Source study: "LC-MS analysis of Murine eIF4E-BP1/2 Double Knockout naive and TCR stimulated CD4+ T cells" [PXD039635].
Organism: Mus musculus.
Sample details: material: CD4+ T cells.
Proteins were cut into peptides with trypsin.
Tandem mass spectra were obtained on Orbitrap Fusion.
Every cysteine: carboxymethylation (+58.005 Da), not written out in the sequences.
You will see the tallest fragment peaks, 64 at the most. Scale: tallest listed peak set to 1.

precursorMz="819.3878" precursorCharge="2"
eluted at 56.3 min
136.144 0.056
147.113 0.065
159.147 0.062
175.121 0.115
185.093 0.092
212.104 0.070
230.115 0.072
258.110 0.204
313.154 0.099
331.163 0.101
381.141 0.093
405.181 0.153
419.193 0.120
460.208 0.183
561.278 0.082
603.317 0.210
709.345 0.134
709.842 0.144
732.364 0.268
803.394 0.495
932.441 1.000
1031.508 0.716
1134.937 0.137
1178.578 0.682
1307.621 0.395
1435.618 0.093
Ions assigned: y1 at 175.12, b2-H2O at 185.09, int(TQ-H2O) at 212.10, int(TQ) at 230.12, int(QE) at 258.11, b3-H2O at 313.15, b3 at 331.16, int(QEF) at 405.18, y3 at 419.19, b4 at 460.21, y5 at 603.32, y12-H2O 2+ at 709.35, y12-H2O 2+ isotope at 709.84, y6 at 732.36, y7 at 803.39, y8 at 932.44, y9 at 1031.51, y10 at 1178.58, y11 at 1307.62
Proposed sequence: TTQEFVEAEAIEDR
Estimated confidence: 0.99
PTMs: none | Theoretical neutral mass: 1636.7580 Da | Share of listed intensity explained: 90% | From protein: SAFB-like transcription modulator (Sltm, Q8CH25) | Position in protein: 150-163 | Precursor neutral mass: 1636.761 Da